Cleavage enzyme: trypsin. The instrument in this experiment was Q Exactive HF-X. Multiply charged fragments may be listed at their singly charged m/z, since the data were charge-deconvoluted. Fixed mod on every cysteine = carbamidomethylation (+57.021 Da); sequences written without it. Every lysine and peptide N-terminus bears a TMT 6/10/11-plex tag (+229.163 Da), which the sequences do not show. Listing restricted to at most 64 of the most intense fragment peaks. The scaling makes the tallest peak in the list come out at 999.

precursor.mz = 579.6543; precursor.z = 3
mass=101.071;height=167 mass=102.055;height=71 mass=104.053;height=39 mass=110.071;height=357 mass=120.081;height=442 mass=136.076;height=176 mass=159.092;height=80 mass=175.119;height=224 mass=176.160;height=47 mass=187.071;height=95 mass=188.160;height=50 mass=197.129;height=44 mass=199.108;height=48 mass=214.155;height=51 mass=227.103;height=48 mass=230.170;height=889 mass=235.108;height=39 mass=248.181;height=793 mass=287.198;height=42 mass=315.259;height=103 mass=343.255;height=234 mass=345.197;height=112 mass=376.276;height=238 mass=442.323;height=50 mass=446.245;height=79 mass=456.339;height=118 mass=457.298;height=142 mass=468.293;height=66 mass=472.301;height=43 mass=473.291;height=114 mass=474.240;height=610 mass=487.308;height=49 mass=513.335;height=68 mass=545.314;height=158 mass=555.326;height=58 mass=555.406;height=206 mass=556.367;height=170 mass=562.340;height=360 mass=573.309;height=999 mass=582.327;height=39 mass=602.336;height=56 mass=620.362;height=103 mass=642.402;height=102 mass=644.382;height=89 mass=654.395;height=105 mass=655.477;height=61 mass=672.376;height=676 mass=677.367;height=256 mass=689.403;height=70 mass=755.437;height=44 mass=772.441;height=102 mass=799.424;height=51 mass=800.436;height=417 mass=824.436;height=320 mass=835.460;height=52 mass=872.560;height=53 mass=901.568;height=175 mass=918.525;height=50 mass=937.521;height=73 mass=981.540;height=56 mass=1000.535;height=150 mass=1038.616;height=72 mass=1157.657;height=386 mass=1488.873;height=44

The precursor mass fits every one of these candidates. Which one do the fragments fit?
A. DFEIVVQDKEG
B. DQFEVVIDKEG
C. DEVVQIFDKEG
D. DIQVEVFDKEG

Select C (DEVVQIFDKEG). The b and y ions that match come to 3 for A, 3 for B, 9 for C and 4 for D.

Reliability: 0.99
Peak assignments: b3 at 573.31, intact tag at 230.17, b4 at 672.38, b2 at 474.24, imm(F) at 120.08, b5 at 800.44, y3 at 562.34, y5 at 824.44, y4 at 677.37, imm(Q) at 101.07, a3 at 545.31, internal DK at 473.29, b1 at 345.20, internal FDK at 620.36, a5 at 772.44, y2-H2O at 187.07, a4 at 644.38, a2 at 446.25, y6 at 937.52, imm(E) at 102.06, internal DKE at 602.34, internal KE at 487.31